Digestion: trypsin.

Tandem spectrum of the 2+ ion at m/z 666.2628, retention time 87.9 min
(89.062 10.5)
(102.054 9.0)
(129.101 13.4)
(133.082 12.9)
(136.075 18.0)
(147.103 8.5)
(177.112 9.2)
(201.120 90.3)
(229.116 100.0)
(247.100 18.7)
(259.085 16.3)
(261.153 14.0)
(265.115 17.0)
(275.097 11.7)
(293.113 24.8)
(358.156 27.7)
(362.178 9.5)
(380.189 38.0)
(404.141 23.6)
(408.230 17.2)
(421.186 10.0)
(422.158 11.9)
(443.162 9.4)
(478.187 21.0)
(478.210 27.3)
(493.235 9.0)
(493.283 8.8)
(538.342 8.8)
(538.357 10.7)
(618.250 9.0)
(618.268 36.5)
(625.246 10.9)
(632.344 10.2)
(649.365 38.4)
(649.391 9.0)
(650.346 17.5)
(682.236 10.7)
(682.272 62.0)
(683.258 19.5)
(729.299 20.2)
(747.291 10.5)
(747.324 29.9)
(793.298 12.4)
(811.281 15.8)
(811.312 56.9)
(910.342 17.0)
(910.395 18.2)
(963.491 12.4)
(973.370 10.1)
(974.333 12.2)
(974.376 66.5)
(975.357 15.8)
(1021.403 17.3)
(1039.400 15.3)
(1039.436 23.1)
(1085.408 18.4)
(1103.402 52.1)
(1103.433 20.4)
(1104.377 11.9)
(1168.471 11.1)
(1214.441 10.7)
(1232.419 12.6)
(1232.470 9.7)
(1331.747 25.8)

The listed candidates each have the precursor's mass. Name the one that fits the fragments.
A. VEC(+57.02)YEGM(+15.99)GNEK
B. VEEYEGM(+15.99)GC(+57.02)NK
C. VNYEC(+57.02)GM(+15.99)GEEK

B fits best.

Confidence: firm, 99%
Identified fragments:
imm. E: 102.054
y(1)-H2O: 129.101
imm. Y: 136.075
a(2): 201.120
b(2): 229.116
y(2): 261.153
int EY: 293.113
b(3): 358.156
y(3): 421.186
int EEY: 422.158
y(4): 478.210
y(6)-CH4SO: 618.268
y(5): 625.246
y(6): 682.272
y(7)-H2O: 793.298
y(7): 811.312
y(8): 974.376
y(9)-H2O: 1085.408
y(9): 1103.402
y(10)-H2O: 1214.441
y(10): 1232.470